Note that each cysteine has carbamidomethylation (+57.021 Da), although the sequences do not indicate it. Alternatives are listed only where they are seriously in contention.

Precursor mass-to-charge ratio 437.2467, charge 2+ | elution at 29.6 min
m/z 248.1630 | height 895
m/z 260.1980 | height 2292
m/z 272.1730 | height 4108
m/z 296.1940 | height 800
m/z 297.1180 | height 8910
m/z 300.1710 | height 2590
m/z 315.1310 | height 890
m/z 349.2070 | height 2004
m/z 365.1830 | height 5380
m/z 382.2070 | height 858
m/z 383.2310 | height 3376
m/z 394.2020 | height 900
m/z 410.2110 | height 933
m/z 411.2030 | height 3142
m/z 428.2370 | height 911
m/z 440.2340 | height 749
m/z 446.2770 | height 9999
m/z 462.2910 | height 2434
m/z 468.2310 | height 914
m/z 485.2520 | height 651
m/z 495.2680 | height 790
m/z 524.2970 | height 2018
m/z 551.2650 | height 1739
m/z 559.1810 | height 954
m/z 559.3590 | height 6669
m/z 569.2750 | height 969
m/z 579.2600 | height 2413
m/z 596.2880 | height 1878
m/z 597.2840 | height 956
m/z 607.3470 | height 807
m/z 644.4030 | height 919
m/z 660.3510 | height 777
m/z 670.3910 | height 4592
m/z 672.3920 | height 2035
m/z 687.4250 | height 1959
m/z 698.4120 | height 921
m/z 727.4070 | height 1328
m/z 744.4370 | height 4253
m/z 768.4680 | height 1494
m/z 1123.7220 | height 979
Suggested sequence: EGQLWIK (prob. 99%)
Modifications: none | Chemical formula: C41H64N10O11 | Error: +3.7 ppm | Bonds covered: 5 of 6 | Species: Flavobacterium johnsoniae | Neutral mass: 872.479 Da | Residues whose order the peaks leave open: I6-K7
Ions assigned: 260.1980 is y2; 446.2770 is y3; 559.3590 is y4; 687.4250 is y5; 744.4370 is y6; 315.1310 is b3; 670.3910 is y5-NH3; 727.4070 is y6-NH3; 297.1180 is b3-H2O; 410.2110 is b4-H2O; 596.2880 is b5-H2O; 428.2370 is precursor-H2O++; 300.1710 is int LW; 485.2520 is int GQLW

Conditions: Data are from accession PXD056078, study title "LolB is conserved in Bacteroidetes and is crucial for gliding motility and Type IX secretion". Sample source (organism): Flavobacterium johnsoniae. The proteins underwent trypsin digestion. Instrument used: timsTOF Pro.